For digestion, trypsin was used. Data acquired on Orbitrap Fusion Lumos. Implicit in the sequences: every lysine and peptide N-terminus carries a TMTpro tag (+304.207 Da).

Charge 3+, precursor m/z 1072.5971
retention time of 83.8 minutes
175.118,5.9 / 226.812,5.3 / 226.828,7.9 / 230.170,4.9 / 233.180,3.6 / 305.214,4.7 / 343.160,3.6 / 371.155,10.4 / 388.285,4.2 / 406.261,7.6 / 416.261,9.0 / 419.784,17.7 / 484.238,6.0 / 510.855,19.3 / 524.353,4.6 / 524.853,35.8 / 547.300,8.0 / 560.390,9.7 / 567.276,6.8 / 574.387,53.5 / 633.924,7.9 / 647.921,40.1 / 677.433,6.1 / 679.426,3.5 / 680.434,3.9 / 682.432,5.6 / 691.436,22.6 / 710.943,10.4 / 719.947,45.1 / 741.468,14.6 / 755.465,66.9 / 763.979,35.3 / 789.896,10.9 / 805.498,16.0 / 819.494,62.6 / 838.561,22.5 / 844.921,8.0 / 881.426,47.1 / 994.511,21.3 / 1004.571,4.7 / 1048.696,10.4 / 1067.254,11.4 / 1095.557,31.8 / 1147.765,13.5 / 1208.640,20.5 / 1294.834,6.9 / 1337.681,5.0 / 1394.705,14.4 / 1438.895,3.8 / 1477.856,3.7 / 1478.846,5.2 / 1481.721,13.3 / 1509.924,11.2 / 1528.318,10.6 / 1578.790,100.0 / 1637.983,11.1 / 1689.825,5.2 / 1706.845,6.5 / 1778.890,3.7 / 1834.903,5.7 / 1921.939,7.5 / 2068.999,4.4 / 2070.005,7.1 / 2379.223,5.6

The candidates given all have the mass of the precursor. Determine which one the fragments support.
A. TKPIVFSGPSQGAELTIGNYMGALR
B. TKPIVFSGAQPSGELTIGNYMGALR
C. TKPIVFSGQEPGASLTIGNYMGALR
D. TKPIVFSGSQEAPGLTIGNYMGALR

B - TKPIVFSGAQPSGELTIGNYMGALR.

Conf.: 0.99
Fragment annotation:
y_1	175.118
y_4	416.261
y_5	547.300
y_8	881.426
y_9	994.511
y_10	1095.557
y_11	1208.640
y_12	1337.681
y_13	1394.705
y_15	1578.790
y_15++	789.896
y_16	1706.845
y_18	1834.903
y_19	1921.939
y_20	2068.999
b_1	406.261
b_2	838.561
b_2++	419.784
b_4	1048.696
b_4++	524.853
b_5	1147.765
b_5++	574.387
b_6	1294.834
b_6++	647.921
b_7++	691.436
b_8	1438.895
b_8++	719.947
b_9	1509.924
b_9++	755.465
b_10	1637.983
b_10++	819.494
b_14++	1004.571
y_16-NH3	1689.825
y_16-H2O++	844.921
b_7-H2O++	682.432
b_8-H2O++	710.943
internal PSGE	371.155
internal PSGEL	484.238
whole tag	305.214
y_20 iso1	2070.005